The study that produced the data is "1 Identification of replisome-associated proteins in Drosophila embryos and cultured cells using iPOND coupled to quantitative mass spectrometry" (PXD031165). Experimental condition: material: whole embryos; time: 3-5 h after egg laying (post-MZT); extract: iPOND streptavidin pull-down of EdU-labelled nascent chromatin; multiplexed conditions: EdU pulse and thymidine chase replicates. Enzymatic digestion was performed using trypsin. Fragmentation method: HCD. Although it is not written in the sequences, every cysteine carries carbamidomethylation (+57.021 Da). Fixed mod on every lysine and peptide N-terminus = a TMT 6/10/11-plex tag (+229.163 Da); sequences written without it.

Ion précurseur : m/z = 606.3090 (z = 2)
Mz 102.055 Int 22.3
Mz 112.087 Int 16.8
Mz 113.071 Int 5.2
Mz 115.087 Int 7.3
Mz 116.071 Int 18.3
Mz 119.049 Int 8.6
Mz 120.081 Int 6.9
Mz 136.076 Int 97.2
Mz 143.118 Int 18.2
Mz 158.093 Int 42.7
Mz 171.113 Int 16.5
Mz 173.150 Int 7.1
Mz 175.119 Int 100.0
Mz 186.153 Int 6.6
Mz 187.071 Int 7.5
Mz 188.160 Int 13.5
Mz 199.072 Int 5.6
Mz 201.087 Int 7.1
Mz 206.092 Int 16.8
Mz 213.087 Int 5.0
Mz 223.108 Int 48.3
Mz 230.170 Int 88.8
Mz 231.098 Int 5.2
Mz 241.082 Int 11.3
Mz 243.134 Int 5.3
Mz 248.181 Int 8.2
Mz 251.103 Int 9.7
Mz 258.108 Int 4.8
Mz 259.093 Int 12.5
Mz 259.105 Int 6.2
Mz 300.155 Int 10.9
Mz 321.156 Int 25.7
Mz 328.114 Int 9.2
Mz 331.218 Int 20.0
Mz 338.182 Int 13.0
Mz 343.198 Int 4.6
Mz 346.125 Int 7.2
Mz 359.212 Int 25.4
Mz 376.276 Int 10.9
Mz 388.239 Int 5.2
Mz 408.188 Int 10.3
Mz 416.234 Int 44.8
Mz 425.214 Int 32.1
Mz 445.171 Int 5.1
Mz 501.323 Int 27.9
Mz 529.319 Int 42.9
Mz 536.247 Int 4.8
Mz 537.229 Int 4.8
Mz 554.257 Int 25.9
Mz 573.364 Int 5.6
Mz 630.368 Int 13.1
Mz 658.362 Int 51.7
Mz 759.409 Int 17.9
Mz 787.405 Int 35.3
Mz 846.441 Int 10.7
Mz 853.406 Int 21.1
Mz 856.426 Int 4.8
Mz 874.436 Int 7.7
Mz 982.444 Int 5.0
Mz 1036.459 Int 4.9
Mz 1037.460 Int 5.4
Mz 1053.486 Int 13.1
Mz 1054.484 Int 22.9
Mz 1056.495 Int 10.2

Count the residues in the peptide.
8 amino acid residues.

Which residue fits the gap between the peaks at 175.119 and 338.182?
The match is tyrosine (Y): gap 163.063, residue mass 163.063.

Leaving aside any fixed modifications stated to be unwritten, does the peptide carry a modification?
Negative.

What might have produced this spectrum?
EGIEESYR (0.99)

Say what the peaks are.
y1 (175.119), imm Y (136.076), intact tag (230.170), b4 (658.362), internal SY-CO (223.108), b2 (416.234), b3 (529.319), y1-NH3 (158.093), b5 (787.405), y3 (425.214), a3 (501.323), y4 (554.257), y2-NH3 (321.156), b1 (359.212), imm E (102.055), y7 (853.406), a1 (331.218), internal GI-CO (143.118), a5 (759.409), imm R-NH3 (112.087), internal GI (171.113), a4 (630.368), y2 (338.182), internal EE (259.093), internal EE-H2O (241.082), internal GIE (300.155), a6 (846.441), y3-NH3 (408.188), internal SY (251.103), internal EES-H2O (328.114), b6 (874.436), internal EES (346.125), internal IE (243.134), a2 (388.239), internal EE-CO (231.098), y4-H2O (536.247), b6-H2O (856.426), y4-NH3 (537.229)

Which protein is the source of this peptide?
Zinc finger protein on ecdysone puffs (Pep, P41073), residues 245 to 252; number of other genes with the same peptide: 1.

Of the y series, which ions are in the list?
y1, y2, y3, y4 and y7.

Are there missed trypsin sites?
No.

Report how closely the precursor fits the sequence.
The error is +0.1 ppm relative to the theoretical m/z of 606.3089.